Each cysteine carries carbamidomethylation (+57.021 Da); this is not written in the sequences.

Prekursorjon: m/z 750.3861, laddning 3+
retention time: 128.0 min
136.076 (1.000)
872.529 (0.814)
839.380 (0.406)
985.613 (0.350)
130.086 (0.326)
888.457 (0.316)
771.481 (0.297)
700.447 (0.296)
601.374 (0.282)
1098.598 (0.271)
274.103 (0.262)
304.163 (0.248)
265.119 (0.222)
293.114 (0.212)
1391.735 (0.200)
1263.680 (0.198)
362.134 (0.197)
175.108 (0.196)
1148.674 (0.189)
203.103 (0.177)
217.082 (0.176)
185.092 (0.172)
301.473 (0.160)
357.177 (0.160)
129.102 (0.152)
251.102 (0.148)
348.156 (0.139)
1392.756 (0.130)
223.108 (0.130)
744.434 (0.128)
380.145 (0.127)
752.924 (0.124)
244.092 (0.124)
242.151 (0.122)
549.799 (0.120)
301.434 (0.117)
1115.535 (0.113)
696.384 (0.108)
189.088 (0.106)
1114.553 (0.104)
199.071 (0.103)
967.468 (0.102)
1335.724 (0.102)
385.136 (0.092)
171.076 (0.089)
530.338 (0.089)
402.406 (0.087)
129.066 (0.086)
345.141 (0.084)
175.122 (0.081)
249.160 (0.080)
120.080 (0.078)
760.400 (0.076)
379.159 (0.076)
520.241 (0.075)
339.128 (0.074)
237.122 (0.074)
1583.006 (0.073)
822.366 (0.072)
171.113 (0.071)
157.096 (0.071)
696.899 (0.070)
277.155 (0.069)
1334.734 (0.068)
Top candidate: TTYESYLGADYITAVANLRK
Confidence: firm, 99%
Mass error: -0.5 ppm
Neutral mass: 2248.136 Da
Residues the ladder does not order: Y3-Y6, A9-D10, N17-K20
Interpreted peaks: 129.066 = GA internal | 129.102 = y1-H2O | 130.086 = y1-NH3 | 136.076 = imm Y | 171.113 = LG internal | 175.108 = a2 | 185.092 = b2-H2O | 189.088 = ES-CO internal | 199.071 = ES-H2O internal | 203.103 = b2 | 217.082 = ES internal | 223.108 = SY-CO internal | 237.122 = TY-CO internal | 242.151 = LGA internal | 244.092 = GAD internal | 249.160 = YL-CO internal | 251.102 = SY internal | 265.119 = TY internal | 277.155 = YL internal | 293.114 = YE internal | 348.156 = b3-H2O | 357.177 = LGAD internal | 362.134 = YES-H2O internal | 380.145 = YES internal | 530.338 = y4 | 601.374 = y5 | 696.384 = y13(2+) | 700.447 = y6 | 752.924 = y14(2+) | 771.481 = y7 | 872.529 = y8 | 985.613 = y9 | 1148.674 = y10 | 1334.734 = y12

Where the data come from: Origin (species): Sus scrofa domesticus. Proteolysis was carried out with trypsin. Fragmentation: HCD; instrument: Q Exactive HF.